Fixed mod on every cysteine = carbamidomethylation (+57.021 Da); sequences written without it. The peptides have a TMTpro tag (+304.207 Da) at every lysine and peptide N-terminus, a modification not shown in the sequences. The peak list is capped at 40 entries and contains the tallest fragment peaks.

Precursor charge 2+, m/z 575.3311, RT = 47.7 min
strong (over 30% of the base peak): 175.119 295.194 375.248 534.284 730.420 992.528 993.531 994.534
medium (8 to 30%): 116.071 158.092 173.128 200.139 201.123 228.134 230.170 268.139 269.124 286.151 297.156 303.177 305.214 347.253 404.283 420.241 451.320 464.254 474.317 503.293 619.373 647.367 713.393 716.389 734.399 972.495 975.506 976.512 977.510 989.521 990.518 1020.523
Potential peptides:
- DNISLQR: 99%
Chemical formula: C42[13C]7H85N13[15N]2O16 | Share of listed intensity explained: 48% | Cleavages seen: 6 of 6 | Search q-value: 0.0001 | Species: Mus musculus | Measured neutral mass: 1148.648 Da | Residues whose order the peaks leave open: none
Assigned peaks: {"175.119": "y1", "303.177": "y2", "503.293": "y4", "730.420": "y6", "420.241": "b1", "534.284": "b2", "647.367": "b3", "734.399": "b4", "158.092": "y1-NH3", "286.151": "y2-NH3", "713.393": "y6-NH3", "716.389": "b4-H2O", "619.373": "a3", "173.128": "internal IS-CO", "200.139": "internal NI-CO", "201.123": "internal IS", "228.134": "internal NI", "305.214": "tag ion"}

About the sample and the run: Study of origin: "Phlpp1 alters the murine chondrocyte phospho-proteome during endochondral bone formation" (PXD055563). Sample organism: Mus musculus. Proteolysis was carried out with trypsin. Data were collected on Orbitrap Fusion Lumos.